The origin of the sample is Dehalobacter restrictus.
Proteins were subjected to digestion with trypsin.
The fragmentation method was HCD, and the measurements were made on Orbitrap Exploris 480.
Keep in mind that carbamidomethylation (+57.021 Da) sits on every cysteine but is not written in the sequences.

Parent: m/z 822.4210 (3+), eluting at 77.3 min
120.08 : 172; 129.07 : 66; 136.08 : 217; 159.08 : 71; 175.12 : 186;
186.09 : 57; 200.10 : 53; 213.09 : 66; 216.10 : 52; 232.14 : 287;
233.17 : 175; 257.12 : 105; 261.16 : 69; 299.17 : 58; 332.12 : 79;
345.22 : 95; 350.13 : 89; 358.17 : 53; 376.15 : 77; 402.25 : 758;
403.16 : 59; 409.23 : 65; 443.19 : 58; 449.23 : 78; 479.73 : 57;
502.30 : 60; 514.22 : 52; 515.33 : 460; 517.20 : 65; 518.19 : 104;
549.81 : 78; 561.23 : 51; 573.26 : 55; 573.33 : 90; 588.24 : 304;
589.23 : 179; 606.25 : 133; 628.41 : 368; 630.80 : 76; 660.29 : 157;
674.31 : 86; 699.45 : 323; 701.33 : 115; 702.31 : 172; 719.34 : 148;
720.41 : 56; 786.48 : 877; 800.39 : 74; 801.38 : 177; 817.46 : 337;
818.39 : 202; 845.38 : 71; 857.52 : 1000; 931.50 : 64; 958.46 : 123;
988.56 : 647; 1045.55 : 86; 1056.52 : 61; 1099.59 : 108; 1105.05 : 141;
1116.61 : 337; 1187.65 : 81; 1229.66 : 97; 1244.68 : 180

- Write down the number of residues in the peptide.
  The peptide has 26 residues.

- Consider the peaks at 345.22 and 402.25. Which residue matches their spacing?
  The gap amounts to 57.03; the matching residue is glycine (G) at residue mass 57.02.

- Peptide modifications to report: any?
  No, none.

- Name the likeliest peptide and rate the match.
  #1 EGYANALVSAGSTGAQMASALLGLGR: high

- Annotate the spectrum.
  129.07: internal AG; 136.08: Imm-Y; 159.08: a2; 175.12: y1; 186.09: internal AN; 200.10: internal AQ; 216.10: internal SAG; 232.14: y2; 257.12: internal ANA; 299.17: internal NAL; 332.12: b3-H2O; 345.22: y3; 350.13: b3; 358.17: internal TGAQ; 402.25: y4; 403.16: b4-H2O; 515.33: y5; 517.20: b5-H2O; 518.19: b5-NH3; 549.81: y11-H2O++; 588.24: b6-H2O; 589.23: b6-NH3; 606.25: b6; 628.41: y6; 699.45: y7; 701.33: b7-H2O; 702.31: b7-NH3; 719.34: b7; 786.48: y8; 800.39: b8-H2O; 801.38: b8-NH3; 857.52: y9; 958.46: b10-H2O; 988.56: y10; 1099.59: y11-NH3; 1116.61: y11; 1187.65: y12; 1244.68: y13

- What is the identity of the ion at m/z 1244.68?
  The signal at m/z 1244.68 is annotated y13: the last 13 residues (GAQMASALLGLGR), charge 1+.

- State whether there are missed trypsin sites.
  Zero missed sites.

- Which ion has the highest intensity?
  Ion y9 is the peak at m/z 857.52: the last 9 residues (ASALLGLGR), charge 1+.

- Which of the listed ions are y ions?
  y1, y2, y3, y4, y5, y6, y7, y8, y9, y10, y11, y12 and y13.